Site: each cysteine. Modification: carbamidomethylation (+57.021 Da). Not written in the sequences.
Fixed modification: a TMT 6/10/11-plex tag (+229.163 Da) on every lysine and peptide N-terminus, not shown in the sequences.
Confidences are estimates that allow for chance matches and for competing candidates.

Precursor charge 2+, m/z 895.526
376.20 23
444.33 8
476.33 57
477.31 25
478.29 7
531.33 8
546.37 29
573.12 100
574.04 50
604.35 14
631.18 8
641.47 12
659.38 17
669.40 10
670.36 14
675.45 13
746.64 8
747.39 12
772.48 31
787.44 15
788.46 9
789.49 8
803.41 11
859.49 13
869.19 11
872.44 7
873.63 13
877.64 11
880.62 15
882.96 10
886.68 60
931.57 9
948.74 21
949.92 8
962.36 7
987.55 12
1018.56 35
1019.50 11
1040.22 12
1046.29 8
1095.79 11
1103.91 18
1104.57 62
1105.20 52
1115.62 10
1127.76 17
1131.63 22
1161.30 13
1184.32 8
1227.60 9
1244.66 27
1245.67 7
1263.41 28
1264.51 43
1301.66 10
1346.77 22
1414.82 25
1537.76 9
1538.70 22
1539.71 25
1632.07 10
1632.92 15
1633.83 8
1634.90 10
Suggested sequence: TLSQLSQQEGIK
Certainty: very strong, 99%
Also possible: none
Modifications: only the fixed ones
Calculated mass: 1789.0351 Da
Share of listed intensity explained: 34%
Bond coverage: 10 of 11
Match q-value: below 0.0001
Protein: TGF-beta receptor type-1 (TGFBR1, P36897)
Protein positions: 491-502
Protein's organism: Homo sapiens
Residues the ladder does not order: T1-L2
Fragment ions: 376.20 y1, 444.33 b2, 531.33 b3, 546.37 y3, 641.47 b4-H2O, 659.38 b4, 675.45 y4, 772.48 b5, 803.41 y5, 859.49 b6, 886.68 parent-H2O(2+), 931.57 y6, 987.55 b7, 1018.56 y7, 1019.50 y7 13C, 1115.62 b8, 1131.63 y8, 1227.60 b9-NH3, 1244.66 b9, 1245.67 b9 13C, 1301.66 b10, 1346.77 y10, 1414.82 b11

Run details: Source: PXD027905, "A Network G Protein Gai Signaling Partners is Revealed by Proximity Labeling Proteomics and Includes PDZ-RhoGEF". organism=Homo sapiens. The study used BioID2 proximity labeling in intact cells to find proteins that selectively interact with the GTP-bound (active) form of Gαi1. Biotinylated proteins from cells expressing BioID2-tagged Gαi1 constructs, including a constitutively active mutant, were compared by TMT 10-plex quantitative proteomics. All conditions are multiplexed in one pooled, fractionated sample. Proteolysis was carried out with trypsin. Instrument: Orbitrap Fusion; fragmentation: CID. Fragment tolerance: 0.5 m/z.